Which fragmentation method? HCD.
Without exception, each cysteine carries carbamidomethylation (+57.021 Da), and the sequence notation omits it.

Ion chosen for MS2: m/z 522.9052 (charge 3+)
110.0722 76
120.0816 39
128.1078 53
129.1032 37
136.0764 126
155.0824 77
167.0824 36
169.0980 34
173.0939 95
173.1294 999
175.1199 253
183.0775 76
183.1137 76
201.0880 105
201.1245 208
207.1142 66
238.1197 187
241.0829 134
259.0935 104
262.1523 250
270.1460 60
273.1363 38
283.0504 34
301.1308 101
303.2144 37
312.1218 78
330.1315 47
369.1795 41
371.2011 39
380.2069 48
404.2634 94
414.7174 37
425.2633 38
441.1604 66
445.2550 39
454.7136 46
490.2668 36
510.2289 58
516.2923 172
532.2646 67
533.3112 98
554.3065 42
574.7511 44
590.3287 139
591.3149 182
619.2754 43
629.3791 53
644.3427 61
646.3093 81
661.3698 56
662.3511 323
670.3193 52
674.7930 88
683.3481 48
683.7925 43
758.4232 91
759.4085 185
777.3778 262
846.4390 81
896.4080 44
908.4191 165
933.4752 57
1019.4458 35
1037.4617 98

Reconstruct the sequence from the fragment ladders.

A neutral mass of 1565.694 Da follows from the precursor at m/z 522.9052 with charge 3+.

In the y series, reading runs from the C-terminus and begins at water plus a proton (19.018):
y1 175.1199: +156.1021 = R
y2 303.2144: +128.0945 = K
y3 404.2634: +101.0490 = T
y4 533.3112: +129.0478 = E
y5 662.3511: +129.0399 = E
y6 777.3778: +115.0267 = D
y7 908.4191: +131.0413 = M
y8 1037.4617: +129.0426 = E
Last y ion to whole peptide (MH+): 529.24 = an unresolved gap

Putting the steps together: {529.24}EMDEETKR. This is not a full sequence.

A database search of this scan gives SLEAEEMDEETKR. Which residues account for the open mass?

- SLEAE: calculated 529.238, observed 529.24
Its calculated mass is 1565.688 Da, and the precursor gives 1565.694.

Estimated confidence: very high
Peaks accounted for: 173.0939 = int(EA-CO); 173.1294 = a2; 175.1199 = y1; 183.0775 = int(EA-H2O); 183.1137 = b2-H2O; 201.0880 = int(EA); 201.1245 = b2; 241.0829 = int(EE-H2O); 259.0935 = int(EE); 303.2144 = y2; 312.1218 = int(EAE-H2O); 330.1315 = int(EAE); 404.2634 = y3; 454.7136 = y7²⁺; 510.2289 = y8-H2O²⁺; 533.3112 = y4; 574.7511 = y9-H2O²⁺; 619.2754 = y10²⁺; 644.3427 = y5-H2O; 662.3511 = y5; 674.7930 = y11-H2O²⁺; 683.7925 = y11²⁺; 777.3778 = y6; 908.4191 = y7; 1019.4458 = y8-H2O; 1037.4617 = y8